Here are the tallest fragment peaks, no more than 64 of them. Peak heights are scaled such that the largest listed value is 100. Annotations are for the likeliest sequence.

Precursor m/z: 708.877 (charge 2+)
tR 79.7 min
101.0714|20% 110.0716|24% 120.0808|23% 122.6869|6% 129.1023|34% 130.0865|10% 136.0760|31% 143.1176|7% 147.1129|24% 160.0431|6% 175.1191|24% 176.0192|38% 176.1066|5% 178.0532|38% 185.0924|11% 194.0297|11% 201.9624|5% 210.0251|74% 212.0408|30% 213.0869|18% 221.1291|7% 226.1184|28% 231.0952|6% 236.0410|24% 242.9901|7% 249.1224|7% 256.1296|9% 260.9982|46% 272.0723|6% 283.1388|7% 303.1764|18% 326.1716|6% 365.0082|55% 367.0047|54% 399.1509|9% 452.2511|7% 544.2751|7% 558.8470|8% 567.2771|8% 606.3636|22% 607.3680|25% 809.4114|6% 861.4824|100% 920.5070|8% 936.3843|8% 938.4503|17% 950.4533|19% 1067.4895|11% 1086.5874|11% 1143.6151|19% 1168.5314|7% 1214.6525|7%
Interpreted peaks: {"175.1191": "y1", "861.4824": "y7", "1086.5874": "y9", "1143.6151": "y10", "1214.6525": "y11", "185.0924": "b2-H2O", "256.1296": "b3-H2O", "226.1184": "int(AGP)", "283.1388": "int(GPQ)", "101.0714": "imm. Q", "136.0760": "imm. Y"}
Leading candidate: TTAGPQPVDVIYR (prob. 90%)
Modifications: none; Calculated monoisotopic mass: 1415.7409 Da; Explained intensity: 26%; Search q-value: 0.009; Organism: Pseudomonas aeruginosa

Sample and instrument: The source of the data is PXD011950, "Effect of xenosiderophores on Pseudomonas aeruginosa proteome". The sample was sourced from Pseudomonas aeruginosa PAO1. Recorded for this sample: strain: PAO1; material: cell lysate; medium: iron-starvation medium. Enzyme: trypsin. What were the spectra measured on? Q Exactive.